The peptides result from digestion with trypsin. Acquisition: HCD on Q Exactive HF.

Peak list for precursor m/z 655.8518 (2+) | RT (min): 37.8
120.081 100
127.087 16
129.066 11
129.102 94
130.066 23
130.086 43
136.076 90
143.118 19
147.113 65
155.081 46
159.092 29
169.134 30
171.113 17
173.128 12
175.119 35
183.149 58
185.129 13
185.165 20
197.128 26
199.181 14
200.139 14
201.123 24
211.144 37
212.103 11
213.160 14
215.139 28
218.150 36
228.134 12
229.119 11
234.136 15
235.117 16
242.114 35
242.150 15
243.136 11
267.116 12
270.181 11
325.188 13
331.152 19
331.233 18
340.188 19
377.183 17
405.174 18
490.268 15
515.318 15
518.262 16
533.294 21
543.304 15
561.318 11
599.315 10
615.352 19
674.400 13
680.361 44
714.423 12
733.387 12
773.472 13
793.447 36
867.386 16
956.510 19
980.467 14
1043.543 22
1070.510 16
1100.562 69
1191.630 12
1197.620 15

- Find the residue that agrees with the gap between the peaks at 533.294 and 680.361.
  Gap: 147.067 | Match: phenylalanine (F) | Residue mass: 147.068

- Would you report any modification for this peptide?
  No, none.

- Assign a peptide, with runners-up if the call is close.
  LPGSYLFSDIAK, probability 99%

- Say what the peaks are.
  - Imm-F, 120.08
- int. PG-CO, 127.09
- y1-H2O, 129.10
- y1-NH3, 130.09
- Imm-Y, 136.08
- y1, 147.11
- int. PG, 155.08
- a2, 183.15
- int. IA, 185.13
- y2-H2O, 200.14
- y2-NH3, 201.12
- b2, 211.14
- y2, 218.15
- int. DI, 229.12
- int. PGS, 242.11
- y3, 331.23
- int. PGSY, 405.17
- a5, 490.27
- b5, 518.26
- y5, 533.29
- y11^2+, 599.32
- y6, 680.36
- y7, 793.45
- y8, 956.51
- b9, 980.47
- y9, 1043.54
- y10, 1100.56
- y11, 1197.62